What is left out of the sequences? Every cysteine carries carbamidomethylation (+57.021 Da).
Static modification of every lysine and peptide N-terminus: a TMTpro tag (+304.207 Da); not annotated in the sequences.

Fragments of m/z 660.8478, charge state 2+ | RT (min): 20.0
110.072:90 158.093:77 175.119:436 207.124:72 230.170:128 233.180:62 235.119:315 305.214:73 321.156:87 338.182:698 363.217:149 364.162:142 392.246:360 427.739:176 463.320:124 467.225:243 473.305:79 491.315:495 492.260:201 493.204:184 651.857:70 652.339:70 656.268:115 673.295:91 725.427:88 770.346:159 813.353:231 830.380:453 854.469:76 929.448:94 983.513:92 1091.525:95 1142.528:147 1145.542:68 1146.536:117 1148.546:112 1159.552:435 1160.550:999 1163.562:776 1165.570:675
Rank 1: SVPHEEYR (very high)
PTMs: only the fixed ones
Calculated mass: 1319.6795 Da
Precursor error: +1.2 ppm
Intensity explained: 57%
Backbone bonds with an ion: 6 of 7
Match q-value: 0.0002
Organism: Homo sapiens
Observed mass: 1319.681 Da
Annotation:
110.072 90 imm(H)
158.093 77 y1-NH3
175.119 436 y1
207.124 72 internal-PH-CO
230.170 128 ?
233.180 62 ?
235.119 315 internal-PH
305.214 73 tag ion
321.156 87 y2-NH3
338.182 698 y2
363.217 149 b4^2
364.162 142 internal-PHE
392.246 360 b1
427.739 176 b5^2
463.320 124 a2
467.225 243 y3
473.305 79 b2-H2O
491.315 495 b2
492.260 201 b6^2
493.204 184 internal-PHEE
651.857 70 ?
652.339 70 prec-NH3^2
656.268 115 internal-PHEEY
673.295 91 ?
725.427 88 b4
770.346 159 ?
813.353 231 y6-NH3
830.380 453 y6
854.469 76 b5
929.448 94 y7
983.513 92 b6
1091.525 95 ?
1142.528 147 ?
1145.542 68 ?
1146.536 117 ?
1148.546 112 ?
1159.552 435 ?
1160.550 999 ?
1163.562 776 ?
1165.570 675 ?

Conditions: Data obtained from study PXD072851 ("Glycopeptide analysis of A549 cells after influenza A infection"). Conditions of this sample: organism: Homo sapiens; influenza A virus; strain: A549; material: cells; fraction: F13. The digestion used trypsin. The experiment used HCD for fragmentation.